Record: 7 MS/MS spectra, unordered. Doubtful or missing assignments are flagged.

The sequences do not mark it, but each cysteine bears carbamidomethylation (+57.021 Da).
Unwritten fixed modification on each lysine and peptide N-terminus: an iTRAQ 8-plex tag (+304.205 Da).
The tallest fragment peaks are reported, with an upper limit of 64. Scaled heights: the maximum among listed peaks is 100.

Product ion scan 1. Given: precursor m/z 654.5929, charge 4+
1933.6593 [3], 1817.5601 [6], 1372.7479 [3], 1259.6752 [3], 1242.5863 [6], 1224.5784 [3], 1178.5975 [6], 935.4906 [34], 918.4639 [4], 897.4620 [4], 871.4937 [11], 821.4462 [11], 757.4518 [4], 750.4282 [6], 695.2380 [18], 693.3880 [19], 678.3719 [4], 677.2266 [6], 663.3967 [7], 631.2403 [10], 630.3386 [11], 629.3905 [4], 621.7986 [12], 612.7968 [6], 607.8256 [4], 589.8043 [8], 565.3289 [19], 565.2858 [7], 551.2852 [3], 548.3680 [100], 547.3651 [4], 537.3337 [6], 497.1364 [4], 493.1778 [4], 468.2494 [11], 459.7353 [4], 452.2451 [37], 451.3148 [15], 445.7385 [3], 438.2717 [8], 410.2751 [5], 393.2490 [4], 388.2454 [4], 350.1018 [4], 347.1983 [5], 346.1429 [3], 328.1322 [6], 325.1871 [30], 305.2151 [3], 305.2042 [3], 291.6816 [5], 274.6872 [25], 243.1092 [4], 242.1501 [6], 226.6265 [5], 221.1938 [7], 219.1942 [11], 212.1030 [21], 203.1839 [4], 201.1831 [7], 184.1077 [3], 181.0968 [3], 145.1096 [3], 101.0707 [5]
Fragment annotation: {"101.0707": "Q immonium", "184.1077": "NP-CO internal", "212.1030": "NP internal", "242.1501": "IQ internal", "243.1092": "QN internal", "274.6872": "y2++", "305.2151": "whole tag", "325.1871": "PNL internal", "328.1322": "PTM(+15.99)-H2O internal", "346.1429": "PTM(+15.99) internal", "350.1018": "M(+15.99)SD internal", "438.2717": "PNLL internal", "451.3148": "y1", "452.2451": "b1", "493.1778": "PTM(+15.99)M(+15.99) internal", "497.1364": "M(+15.99)M(+15.99)SD internal", "537.3337": "a2", "548.3680": "y2", "565.3289": "b2", "589.8043": "y8-CH4SO++", "612.7968": "y8-H2O++", "621.7986": "y8++", "629.3905": "b3-CH4SO", "663.3967": "y3", "693.3880": "b3", "695.2380": "PTM(+15.99)M(+15.99)SD internal", "750.4282": "y4", "757.4518": "b4-CH4SO", "821.4462": "b4", "871.4937": "b5-CH4SO", "897.4620": "y5", "918.4639": "b5-NH3", "935.4906": "b5", "1178.5975": "y8-CH4SO", "1224.5784": "y8-H2O", "1242.5863": "y8", "1259.6752": "b8", "1372.7479": "b9"}
Top candidate: M(+15.99)IQQNPNLLPTM(+15.99)M(+15.99)SDPK at M+1 - 0.75 / M(+15.99)IQQNPNLLP(+15.99)TMM(+15.99)SDPK at M+1 - 0.15

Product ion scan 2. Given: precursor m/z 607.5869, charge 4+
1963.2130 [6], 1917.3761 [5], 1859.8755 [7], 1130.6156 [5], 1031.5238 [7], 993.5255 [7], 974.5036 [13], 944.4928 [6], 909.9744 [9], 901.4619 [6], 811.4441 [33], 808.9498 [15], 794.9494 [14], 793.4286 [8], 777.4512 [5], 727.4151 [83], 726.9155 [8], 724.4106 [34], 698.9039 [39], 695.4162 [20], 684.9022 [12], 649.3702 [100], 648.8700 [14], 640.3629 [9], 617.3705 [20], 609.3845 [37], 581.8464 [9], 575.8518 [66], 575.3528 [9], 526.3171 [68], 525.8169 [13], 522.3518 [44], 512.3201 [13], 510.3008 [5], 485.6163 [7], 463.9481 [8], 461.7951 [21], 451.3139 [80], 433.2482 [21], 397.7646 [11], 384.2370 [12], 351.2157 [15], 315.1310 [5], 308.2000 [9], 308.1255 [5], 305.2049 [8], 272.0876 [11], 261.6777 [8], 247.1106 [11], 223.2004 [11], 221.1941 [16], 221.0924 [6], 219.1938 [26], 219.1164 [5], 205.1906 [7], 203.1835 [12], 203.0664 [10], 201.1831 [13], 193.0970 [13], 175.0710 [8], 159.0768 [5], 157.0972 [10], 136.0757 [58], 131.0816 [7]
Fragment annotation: {"131.0816": "SA-CO internal", "136.0757": "Y immonium", "157.0972": "VG internal", "159.0768": "SA internal", "175.0710": "SD-CO internal", "193.0970": "GY-CO internal", "203.0664": "SD internal", "219.1164": "VM(+15.99)-CO internal", "221.0924": "GY internal", "247.1106": "VM(+15.99) internal", "261.6777": "y2++", "308.1255": "GYS internal", "397.7646": "b2++", "451.3139": "y1", "461.7951": "b3++", "522.3518": "y2", "526.3171": "b4++", "575.8518": "b5++", "609.3845": "y3", "640.3629": "b6-H2O++", "649.3702": "b6++", "698.9039": "b7++", "724.4106": "y4", "727.4151": "b8++", "793.4286": "y5-H2O", "808.9498": "b9++", "811.4441": "y5", "901.4619": "b11-NH3++", "909.9744": "b11++", "944.4928": "b12-H2O++", "974.5036": "y6", "1031.5238": "y7"}
Top candidate: GKQEVM(+15.99)VGYSDSAK - 0.99
Modified residues: oxidation on M6
Theoretical neutral mass: 2426.3243 Da

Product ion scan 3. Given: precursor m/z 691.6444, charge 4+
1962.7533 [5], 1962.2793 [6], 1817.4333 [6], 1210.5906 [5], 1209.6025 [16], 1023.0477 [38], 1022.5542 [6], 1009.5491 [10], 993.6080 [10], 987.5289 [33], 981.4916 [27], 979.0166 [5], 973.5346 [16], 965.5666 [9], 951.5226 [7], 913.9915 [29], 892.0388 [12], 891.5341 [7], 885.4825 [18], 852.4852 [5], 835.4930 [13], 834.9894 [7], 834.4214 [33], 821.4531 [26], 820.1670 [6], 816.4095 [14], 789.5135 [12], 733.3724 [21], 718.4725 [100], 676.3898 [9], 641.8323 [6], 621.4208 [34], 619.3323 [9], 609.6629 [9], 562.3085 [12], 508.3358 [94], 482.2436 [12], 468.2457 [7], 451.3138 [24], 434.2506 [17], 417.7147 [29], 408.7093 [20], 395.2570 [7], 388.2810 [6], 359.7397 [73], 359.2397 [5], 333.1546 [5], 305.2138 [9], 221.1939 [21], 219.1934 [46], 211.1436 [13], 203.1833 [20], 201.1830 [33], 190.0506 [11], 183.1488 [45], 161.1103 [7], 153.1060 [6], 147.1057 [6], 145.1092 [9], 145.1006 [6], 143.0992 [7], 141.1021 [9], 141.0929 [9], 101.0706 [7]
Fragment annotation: {"101.0706": "Q immonium", "183.1488": "PI-CO internal", "211.1436": "PI internal", "305.2138": "whole tag", "333.1546": "QGF internal", "359.7397": "y4++", "395.2570": "y5++", "434.2506": "b1", "451.3138": "y1", "508.3358": "y2", "562.3085": "b2", "619.3323": "b3", "621.4208": "y3", "676.3898": "DKQ internal", "718.4725": "y4", "733.3724": "b4", "789.5135": "y5", "816.4095": "b5-H2O", "821.4531": "b9++", "834.4214": "b5", "834.9894": "y10++", "835.4930": "y10++ 13C", "885.4825": "b10++", "891.5341": "y11++", "892.0388": "y11++ 13C", "913.9915": "b11++", "979.0166": "b12-NH3++", "981.4916": "b6", "987.5289": "b12++", "993.6080": "y7", "1023.0477": "b13++", "1209.6025": "b8", "1210.5906": "b8 13C"}
Top candidate: EQGNTFLDKQGFAPIGK at M+1 - 0.99
Modified residues: only the fixed ones
Theoretical neutral mass: 2761.5531 Da

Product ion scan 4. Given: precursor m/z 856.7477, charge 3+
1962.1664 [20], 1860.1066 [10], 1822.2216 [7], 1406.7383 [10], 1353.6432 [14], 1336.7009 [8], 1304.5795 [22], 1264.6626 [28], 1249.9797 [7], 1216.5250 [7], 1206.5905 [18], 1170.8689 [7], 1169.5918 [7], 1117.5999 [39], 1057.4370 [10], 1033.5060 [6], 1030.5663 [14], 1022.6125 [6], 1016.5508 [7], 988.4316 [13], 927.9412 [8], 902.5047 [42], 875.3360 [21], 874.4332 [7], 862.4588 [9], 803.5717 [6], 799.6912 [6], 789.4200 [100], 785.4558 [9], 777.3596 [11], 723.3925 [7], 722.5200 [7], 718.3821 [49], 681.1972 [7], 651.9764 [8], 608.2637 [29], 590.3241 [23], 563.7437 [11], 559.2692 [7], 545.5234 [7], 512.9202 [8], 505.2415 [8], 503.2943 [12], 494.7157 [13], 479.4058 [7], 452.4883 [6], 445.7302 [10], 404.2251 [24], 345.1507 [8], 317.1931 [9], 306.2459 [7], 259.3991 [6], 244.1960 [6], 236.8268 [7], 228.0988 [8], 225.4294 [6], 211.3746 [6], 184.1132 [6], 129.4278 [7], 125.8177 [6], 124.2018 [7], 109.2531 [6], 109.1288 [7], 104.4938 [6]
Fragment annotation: nothing assigned
Top candidate: none found

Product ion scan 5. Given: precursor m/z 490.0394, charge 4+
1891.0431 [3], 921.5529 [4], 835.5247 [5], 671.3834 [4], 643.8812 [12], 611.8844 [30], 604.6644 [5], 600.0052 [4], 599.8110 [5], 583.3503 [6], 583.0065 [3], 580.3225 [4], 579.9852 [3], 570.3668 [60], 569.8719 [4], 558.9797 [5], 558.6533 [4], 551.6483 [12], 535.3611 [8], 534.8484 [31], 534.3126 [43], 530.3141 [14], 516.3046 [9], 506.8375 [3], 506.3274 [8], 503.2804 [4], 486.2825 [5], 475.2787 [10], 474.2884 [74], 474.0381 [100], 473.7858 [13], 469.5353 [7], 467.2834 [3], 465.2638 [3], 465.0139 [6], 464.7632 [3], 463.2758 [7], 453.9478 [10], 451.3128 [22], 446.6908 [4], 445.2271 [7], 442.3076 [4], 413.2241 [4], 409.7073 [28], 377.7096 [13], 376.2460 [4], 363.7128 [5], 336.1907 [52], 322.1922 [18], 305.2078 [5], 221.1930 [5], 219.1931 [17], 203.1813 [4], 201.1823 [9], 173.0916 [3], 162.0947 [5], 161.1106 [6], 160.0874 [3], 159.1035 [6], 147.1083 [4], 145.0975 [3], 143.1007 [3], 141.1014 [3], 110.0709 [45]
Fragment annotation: {"110.0709": "H immonium", "305.2078": "whole tag", "336.1907": "b4++", "376.2460": "b1", "409.7073": "b5++", "442.3076": "y2++", "445.2271": "b6++", "451.3128": "y1", "463.2758": "b2", "474.0381": "parent-CH4SO++++", "474.2884": "parent-CH4SO++++ 13C", "475.2787": "y8+++", "506.3274": "y4++", "506.8375": "y4++ 13C", "516.3046": "b3-H2O", "534.3126": "b3", "534.8484": "y5++", "570.3668": "y6++", "611.8844": "y7-CH4SO++", "643.8812": "y7++", "671.3834": "b4"}
Top candidate: ASAHM(+15.99)AGGAKK - 0.99
Modified residues: oxidation on M5
Theoretical neutral mass: 1956.1343 Da

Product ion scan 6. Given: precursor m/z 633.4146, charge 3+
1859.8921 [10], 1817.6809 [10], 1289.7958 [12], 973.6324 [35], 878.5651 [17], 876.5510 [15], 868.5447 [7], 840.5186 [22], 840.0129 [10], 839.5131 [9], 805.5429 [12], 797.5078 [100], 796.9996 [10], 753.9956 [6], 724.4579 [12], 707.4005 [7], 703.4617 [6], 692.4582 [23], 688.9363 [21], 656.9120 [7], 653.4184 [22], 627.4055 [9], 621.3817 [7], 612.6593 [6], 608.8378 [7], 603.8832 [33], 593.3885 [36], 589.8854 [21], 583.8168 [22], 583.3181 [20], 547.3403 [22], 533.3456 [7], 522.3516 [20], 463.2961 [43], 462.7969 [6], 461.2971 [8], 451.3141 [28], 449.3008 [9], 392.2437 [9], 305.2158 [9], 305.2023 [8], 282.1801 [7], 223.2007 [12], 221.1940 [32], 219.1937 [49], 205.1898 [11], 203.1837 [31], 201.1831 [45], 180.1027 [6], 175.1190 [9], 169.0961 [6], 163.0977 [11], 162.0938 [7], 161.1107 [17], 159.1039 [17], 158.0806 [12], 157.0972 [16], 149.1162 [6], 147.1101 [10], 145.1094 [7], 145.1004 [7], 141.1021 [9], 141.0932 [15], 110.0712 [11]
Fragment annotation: {"282.1801": "PAL internal", "305.2158": "whole tag", "392.2437": "b1", "451.3141": "y1", "463.2961": "b3++", "522.3516": "y2", "547.3403": "b5++", "593.3885": "y3", "603.8832": "b6++", "627.4055": "parent-H2O+++", "653.4184": "b7++", "688.9363": "b8++", "692.4582": "y4", "703.4617": "y8++", "724.4579": "b9++", "753.9956": "y9++", "805.5429": "y5", "973.6324": "y7"}
Top candidate: STKPALVAAK - 0.99
Modified residues: only the fixed ones
Theoretical neutral mass: 1897.2129 Da

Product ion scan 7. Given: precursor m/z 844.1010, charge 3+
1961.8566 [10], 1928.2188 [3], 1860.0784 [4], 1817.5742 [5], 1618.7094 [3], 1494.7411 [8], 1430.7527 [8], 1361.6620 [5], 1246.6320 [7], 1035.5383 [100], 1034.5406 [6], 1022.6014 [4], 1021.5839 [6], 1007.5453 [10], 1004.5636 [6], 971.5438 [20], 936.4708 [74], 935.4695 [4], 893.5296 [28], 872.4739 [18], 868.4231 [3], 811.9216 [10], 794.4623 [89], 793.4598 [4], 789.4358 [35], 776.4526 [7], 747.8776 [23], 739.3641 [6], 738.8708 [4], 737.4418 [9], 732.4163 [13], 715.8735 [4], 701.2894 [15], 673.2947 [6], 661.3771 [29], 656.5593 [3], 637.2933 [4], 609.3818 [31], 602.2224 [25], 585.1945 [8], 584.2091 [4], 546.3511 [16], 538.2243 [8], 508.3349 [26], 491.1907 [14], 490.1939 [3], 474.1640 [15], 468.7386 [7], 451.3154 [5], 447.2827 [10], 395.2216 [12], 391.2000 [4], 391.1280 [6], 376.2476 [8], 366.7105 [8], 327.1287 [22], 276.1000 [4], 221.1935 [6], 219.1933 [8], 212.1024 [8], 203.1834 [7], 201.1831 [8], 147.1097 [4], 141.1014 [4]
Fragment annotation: {"212.1024": "PN internal", "276.1000": "M(+15.99)Q internal", "327.1287": "PND internal", "376.2476": "b1", "391.1280": "DM(+15.99)Q internal", "447.2827": "b2", "451.3154": "y1", "474.1640": "PNDM(+15.99) internal", "490.1939": "DM(+15.99)QV internal", "508.3349": "y2", "546.3511": "b3", "602.2224": "PNDM(+15.99)Q internal", "609.3818": "y3", "661.3771": "b4", "701.2894": "PNDM(+15.99)QV internal", "715.8735": "y11-CH4SO++", "732.4163": "b5", "737.4418": "y4", "738.8708": "y11-H2O++", "739.3641": "y11-NH3++", "747.8776": "y11++", "776.4526": "y5-H2O", "789.4358": "b6", "794.4623": "y5", "872.4739": "b7-CH4SO", "893.5296": "y6", "936.4708": "b7", "971.5438": "b8-CH4SO", "1004.5636": "y7-NH3", "1007.5453": "a8", "1021.5839": "y7", "1022.6014": "y7 13C", "1035.5383": "b8", "1246.6320": "b10", "1361.6620": "b11", "1430.7527": "y11-CH4SO", "1494.7411": "y11"}
Top candidate: AAVDAGM(+15.99)VPNDM(+15.99)QVGQTGK at M+1 - 0.98
Modified residues: oxidation on M7 and oxidation on M12
Theoretical neutral mass: 2528.2824 Da

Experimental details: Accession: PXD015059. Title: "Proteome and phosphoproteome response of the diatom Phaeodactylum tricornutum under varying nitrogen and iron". The sample derives from Phaeodactylum tricornutum. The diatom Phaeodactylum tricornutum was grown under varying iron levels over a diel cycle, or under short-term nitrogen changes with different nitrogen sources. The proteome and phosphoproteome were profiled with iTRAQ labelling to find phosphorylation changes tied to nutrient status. The instrument used was LTQ Orbitrap Velos.